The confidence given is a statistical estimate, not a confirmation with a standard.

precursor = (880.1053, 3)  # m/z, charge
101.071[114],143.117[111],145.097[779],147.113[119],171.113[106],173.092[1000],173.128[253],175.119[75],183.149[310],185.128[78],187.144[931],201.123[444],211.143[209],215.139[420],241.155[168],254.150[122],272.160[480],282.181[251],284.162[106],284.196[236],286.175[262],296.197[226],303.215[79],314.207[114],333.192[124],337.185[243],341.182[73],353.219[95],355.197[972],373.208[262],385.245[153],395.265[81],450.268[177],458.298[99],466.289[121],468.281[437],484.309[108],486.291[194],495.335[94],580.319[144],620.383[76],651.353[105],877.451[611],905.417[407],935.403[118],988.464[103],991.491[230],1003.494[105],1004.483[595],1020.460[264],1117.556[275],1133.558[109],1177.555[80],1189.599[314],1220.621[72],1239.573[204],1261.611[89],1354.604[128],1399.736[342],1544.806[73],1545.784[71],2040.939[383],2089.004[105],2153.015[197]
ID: TAISLLGLLDSEADTM(ox)NPEANYRK - confident
Elemental formula: C112H184N30O41S; Intensity explained: 60%; Protein: Citrate synthase 2 (citZ, P39120); Location: 96-119; Neutral mass: 2637.294 Da
Ion assignments:
101.071[114] [n/a],143.117[111] [int(LG-CO)],145.097[779] [a2],147.113[119] [y1],171.113[106] [int(LG)],173.092[1000] [b2],173.128[253] [int(IS-CO)],175.119[75] [n/a],183.149[310] [n/a],185.128[78] [int(AI)],187.144[931] [n/a],201.123[444] [int(IS)],211.143[209] [n/a],215.139[420] [n/a],241.155[168] [n/a],254.150[122] [int(AIS-H2O)],272.160[480] [int(AIS)],282.181[251] [n/a],284.162[106] [n/a],284.196[236] [int(LLG)],286.175[262] [b3],296.197[226] [int(ISL-H2O)],303.215[79] [y2],314.207[114] [int(ISL)],333.192[124] [n/a],337.185[243] [n/a],341.182[73] [n/a],353.219[95] [n/a],355.197[972] [b4-H2O],373.208[262] [b4],385.245[153] [int(AISL)],395.265[81] [n/a],450.268[177] [n/a],458.298[99] [a5],466.289[121] [n/a],468.281[437] [b5-H2O],484.309[108] [n/a],486.291[194] [b5],495.335[94] [n/a],580.319[144] [y4],620.383[76] [n/a],651.353[105] [y5],877.451[611] [y7],905.417[407] [n/a],935.403[118] [y16²⁺],988.464[103] [y18-CH4SO²⁺],991.491[230] [y8],1003.494[105] [n/a],1004.483[595] [n/a],1020.460[264] [y18²⁺],1117.556[275] [n/a],1133.558[109] [y20²⁺],1177.555[80] [n/a],1189.599[314] [n/a],1220.621[72] [n/a],1239.573[204] [y10],1261.611[89] [n/a],1354.604[128] [y11],1399.736[342] [b14],1544.806[73] [n/a],1545.784[71] [n/a],2040.939[383] [n/a],2089.004[105] [y19-CH4SO],2153.015[197] [y19]

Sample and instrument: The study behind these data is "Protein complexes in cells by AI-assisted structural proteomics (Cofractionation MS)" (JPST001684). Sample: Bacillus subtilis subsp. subtilis str. 168. Experimental condition: strain: 168. Proteins were cut into peptides with trypsin. Instrument = Q Exactive.